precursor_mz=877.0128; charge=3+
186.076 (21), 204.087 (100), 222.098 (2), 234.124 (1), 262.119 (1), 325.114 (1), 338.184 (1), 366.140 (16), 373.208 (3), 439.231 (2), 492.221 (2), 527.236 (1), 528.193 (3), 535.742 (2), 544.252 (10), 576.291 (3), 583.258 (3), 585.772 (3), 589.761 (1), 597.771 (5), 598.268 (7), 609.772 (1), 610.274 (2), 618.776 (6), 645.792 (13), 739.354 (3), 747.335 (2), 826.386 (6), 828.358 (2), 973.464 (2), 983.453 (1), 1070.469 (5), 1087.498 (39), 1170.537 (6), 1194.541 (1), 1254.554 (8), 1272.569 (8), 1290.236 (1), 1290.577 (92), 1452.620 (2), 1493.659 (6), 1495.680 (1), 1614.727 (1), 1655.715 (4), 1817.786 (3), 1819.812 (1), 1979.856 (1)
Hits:
  N[+1540.5285]FSYHTYR picked at isotope +1 (fairly high, 90%)
Annotated peaks:
HexNAc-H2O oxonium: 186.076
HexNAc oxonium: 204.087
a2: 234.124
b2: 262.119
y2: 338.184
HexHexNAc oxonium: 366.140
y3: 439.231
Hex2HexNAc oxonium: 528.193
Y0^2: 544.252
y4: 576.291
Y1^2: 645.792
y5: 739.354
Y2^2: 747.335
y6: 826.386
Y3^2: 828.358
y7: 973.464
Y0: 1087.498
Y1: 1290.577
Y2: 1493.659
Y3: 1655.715

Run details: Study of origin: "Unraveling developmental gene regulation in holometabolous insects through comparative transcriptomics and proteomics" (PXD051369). The sample material stems from Bombyx mori. Experimental condition: material: whole animal; time: egg, freshly laid (white); stage: egg. Digested with trypsin. Run on Orbitrap Exploris 480, fragmented with HCD.